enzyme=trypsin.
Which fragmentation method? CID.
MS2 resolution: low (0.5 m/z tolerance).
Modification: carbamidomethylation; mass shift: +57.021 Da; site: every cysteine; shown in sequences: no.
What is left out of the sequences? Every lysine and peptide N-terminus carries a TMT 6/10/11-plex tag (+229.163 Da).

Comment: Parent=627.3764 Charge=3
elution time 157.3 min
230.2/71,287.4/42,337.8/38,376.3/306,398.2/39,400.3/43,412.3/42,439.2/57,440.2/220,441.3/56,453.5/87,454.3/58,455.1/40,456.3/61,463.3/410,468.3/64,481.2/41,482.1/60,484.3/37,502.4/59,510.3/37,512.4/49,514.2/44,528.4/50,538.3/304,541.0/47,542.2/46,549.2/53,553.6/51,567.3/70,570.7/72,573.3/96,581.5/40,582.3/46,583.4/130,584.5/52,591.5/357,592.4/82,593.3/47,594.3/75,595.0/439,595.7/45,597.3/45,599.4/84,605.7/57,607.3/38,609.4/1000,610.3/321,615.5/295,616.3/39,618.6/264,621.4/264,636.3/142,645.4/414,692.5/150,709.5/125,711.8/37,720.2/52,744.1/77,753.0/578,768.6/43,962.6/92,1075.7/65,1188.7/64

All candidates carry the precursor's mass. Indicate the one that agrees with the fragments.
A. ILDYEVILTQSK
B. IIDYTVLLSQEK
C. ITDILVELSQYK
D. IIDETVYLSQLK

A, ILDYEVILTQSK. Matched b and y ions per candidate: 8 for A, 3 for B, 1 for C and 2 for D.

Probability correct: 0.99
Peak annotations: 376.3 y1 | 463.3 y2 | 591.5 y3 | 692.5 y4 | 456.3 b2 | 962.6 b6 | 1075.7 b7 | 538.3 b7²⁺ | 1188.7 b8 | 595.0 b8²⁺ | 645.4 b9²⁺ | 709.5 b10²⁺ | 753.0 b11²⁺ | 573.3 y3-H2O | 636.3 b9-H2O²⁺ | 621.4 parent-H2O³⁺ | 592.4 y3 M+1